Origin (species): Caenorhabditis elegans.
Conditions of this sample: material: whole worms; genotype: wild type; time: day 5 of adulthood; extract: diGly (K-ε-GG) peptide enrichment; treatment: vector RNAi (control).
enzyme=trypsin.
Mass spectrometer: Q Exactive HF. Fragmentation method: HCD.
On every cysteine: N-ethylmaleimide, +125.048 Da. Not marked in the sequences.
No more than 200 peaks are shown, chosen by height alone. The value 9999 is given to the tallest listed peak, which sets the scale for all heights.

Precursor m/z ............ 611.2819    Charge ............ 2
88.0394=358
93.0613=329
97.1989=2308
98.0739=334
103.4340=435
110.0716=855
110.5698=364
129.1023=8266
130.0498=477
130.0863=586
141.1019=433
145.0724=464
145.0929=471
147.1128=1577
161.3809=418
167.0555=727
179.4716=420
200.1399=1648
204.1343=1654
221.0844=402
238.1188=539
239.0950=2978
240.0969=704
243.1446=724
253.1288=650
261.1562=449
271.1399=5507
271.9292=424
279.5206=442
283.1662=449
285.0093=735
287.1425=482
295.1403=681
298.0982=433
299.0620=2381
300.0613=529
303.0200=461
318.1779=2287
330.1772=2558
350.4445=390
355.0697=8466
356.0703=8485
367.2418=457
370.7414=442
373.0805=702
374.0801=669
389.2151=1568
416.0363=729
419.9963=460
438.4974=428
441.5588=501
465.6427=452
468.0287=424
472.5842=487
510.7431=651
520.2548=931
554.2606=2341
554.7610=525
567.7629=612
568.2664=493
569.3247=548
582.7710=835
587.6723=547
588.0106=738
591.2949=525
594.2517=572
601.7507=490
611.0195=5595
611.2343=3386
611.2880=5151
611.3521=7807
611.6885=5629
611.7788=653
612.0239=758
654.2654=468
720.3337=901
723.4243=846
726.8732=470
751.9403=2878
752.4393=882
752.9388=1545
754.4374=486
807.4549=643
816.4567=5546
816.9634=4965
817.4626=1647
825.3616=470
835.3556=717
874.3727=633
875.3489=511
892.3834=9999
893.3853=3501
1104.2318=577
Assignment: SK(gg)GDEAMANGK
Probability: 99%
Elemental formula: C47H80N16O20S
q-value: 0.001
From protein: Calcium-transporting ATPase (mca-3, O76832)
Residues: 297-307
Protein's organism: Caenorhabditis elegans
Precursor neutral mass: 1220.549 Da
Cleavage: one end was not made by the enzyme
Stretches of unproven order: none
Fragment matches: imm(D) (88.0394); y1-H2O (129.1023); y1-NH3 (130.0863); y1 (147.1128); y2 (204.1343); y3 (318.1779); b2 (330.1772); y4 (389.2151); y5 (520.2548); y10²⁺ (567.7629); y10²⁺+i (568.2664); y6 (591.2949); y7 (720.3337); y8 (835.3556); y9-H2O (874.3727); y9-NH3 (875.3489); y9 (892.3834); y9+i (893.3853)